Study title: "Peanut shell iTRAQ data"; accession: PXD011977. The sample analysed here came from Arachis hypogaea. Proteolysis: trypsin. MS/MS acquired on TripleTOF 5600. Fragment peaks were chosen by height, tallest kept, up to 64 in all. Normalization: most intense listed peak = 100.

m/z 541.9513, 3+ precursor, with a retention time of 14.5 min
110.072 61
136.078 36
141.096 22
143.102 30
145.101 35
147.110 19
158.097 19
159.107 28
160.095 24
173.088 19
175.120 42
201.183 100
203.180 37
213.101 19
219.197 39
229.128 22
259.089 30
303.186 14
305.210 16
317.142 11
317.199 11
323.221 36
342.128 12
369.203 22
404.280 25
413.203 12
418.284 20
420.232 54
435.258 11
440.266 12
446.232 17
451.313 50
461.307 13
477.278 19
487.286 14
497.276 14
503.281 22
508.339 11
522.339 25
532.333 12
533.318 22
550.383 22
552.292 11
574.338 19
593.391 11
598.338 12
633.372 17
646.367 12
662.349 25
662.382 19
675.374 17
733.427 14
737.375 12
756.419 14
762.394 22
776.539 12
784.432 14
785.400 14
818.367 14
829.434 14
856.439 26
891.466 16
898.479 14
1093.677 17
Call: (itraq8)-DIEAESTASGLAR 90%
Precursor mass error: -6.0 ppm; Matched intensity: 15%; Bonds covered: 6 of 12
Peak annotations:
y1: 175.120
y2-NH3: 229.128
b1: 420.232
y9²⁺: 446.232
b2: 533.318
y6: 574.338
y7: 675.374
y9: 891.466